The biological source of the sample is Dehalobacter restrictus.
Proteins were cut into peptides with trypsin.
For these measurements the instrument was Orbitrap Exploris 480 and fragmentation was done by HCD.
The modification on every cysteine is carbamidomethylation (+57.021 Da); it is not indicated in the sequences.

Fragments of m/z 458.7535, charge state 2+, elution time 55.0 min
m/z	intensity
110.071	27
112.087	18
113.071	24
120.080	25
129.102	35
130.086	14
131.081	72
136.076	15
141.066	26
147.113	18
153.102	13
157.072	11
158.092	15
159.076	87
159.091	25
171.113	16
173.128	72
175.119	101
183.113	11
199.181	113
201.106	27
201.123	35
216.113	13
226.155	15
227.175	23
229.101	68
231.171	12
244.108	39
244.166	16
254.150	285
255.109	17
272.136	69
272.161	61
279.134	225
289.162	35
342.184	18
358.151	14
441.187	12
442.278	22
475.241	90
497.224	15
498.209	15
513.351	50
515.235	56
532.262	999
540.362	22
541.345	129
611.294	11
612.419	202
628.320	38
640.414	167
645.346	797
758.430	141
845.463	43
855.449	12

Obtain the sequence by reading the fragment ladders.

The precursor ion (m/z 458.7535, charge 2+) has a neutral mass of 915.492 Da.

y series, read from the C-terminus, beginning at water plus a proton (19.018):
y1 175.119: +156.101 = R
y2 289.162: +114.043 = N
y3 475.241: +186.079 = W
y4 532.262: +57.021 = G
y5 645.346: +113.084 = L/I
y6 758.430: +113.084 = L/I
y7 845.463: +87.033 = S
Intact peptide (MH+) less the final y ion: 71.04 = A

b series read N-terminus first; origin at a proton (1.007):
b2 159.076: +158.069 = maybe A + S, or G + T; order not shown
b3 272.161: +113.085 = L/I

The matching sequence is ASIIGWNR, which has a calculated mass of 915.493 Da. Note that the steps do not separate L from I.

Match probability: 99%
Marked peaks:
175.12 → y(1)+
289.16 → y(2)+
475.24 → y(3)+
532.26 → y(4)+
645.35 → y(5)+
758.43 → y(6)+
845.46 → y(7)+
159.08 → b(2)+
272.16 → b(3)+
158.09 → y(1)-NH3+
272.14 → y(2)-NH3+
515.24 → y(4)-NH3+
628.32 → y(5)-NH3+
141.07 → b(2)-H2O+
254.15 → b(3)-H2O+
131.08 → a(2)+
244.17 → a(3)+
171.11 → int. IG
173.13 → int. SI-CO
183.11 → int. SI-H2O
199.18 → int. II-CO
201.12 → int. SI
216.11 → int. GW-CO
227.18 → int. II
244.11 → int. GW
358.15 → int. GWN
112.09 → imm(R-NH3)
159.09 → imm(W)